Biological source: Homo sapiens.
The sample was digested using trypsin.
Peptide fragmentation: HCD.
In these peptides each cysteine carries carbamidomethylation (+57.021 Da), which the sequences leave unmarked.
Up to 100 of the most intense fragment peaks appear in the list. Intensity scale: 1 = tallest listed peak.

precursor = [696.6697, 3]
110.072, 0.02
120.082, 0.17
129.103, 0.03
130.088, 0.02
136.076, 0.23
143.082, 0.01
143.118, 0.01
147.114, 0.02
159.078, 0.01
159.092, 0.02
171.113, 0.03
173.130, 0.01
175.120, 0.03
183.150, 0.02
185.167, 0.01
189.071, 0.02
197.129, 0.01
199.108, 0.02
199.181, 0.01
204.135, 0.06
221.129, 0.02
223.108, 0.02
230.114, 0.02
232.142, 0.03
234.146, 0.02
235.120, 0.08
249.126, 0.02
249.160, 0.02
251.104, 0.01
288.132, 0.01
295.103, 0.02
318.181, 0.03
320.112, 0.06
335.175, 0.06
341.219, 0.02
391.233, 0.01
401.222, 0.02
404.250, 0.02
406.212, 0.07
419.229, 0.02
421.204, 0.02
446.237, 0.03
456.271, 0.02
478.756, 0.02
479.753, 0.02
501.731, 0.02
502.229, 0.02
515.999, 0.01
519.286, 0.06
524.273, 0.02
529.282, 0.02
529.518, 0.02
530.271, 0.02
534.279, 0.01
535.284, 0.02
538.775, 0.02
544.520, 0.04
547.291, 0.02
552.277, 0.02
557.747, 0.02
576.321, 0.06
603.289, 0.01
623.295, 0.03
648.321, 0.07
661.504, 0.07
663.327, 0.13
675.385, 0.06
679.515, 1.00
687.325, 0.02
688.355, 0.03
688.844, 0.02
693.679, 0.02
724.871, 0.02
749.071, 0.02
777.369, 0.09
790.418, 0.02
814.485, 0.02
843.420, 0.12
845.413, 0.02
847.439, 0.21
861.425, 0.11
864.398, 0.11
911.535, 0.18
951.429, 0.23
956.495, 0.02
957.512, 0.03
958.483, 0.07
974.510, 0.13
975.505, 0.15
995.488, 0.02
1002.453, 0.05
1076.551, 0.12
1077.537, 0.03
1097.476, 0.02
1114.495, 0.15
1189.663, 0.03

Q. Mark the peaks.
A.
immonium H	110.072
y1-H2O	129.103
y1-NH3	130.088
immonium Y	136.076
y1	147.114
immonium W	159.092
y2	234.146
b2	235.120
y4	404.250
b3	421.204
b8-H2O^2+	478.756
y5	519.286
b4	534.279
y10^2+	557.747
y6	648.321
b5	663.327
y7	777.369
b7-H2O	843.420
b7	861.425
y8	864.398
y9	951.429
b8-H2O	956.495
b8	974.510
b8 iso1	975.505
y10-NH3	1097.476
y10	1114.495

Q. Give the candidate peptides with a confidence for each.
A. PHWLEPTIYSSEEDGLSK 99%

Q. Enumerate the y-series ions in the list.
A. y1, y2, y4, y5, y6, y7, y8, y9 and y10.